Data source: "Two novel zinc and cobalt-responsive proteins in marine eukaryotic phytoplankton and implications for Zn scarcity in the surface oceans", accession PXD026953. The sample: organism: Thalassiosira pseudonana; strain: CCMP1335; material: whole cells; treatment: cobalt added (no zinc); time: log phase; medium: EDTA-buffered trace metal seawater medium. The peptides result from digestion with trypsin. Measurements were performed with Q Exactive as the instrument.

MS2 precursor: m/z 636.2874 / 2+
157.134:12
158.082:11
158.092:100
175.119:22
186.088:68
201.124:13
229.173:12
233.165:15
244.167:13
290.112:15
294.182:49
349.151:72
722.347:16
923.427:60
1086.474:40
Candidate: NAYSNAQNDFK
Posterior probability: 90%
Could also be: nothing close
Modified residues: none
Molecular formula: C54H78N16O20
Calculated monoisotopic mass: 1270.5578 Da
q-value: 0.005
Observed mass: 1270.560 Da
Residues the ladder does not order: N1-A2, S4-N5, A6-D9, F10-K11
Peak annotations: 158.092 (a2), 186.088 (b2), 294.182 (y2), 349.151 (b3), 722.347 (y6), 923.427 (y8)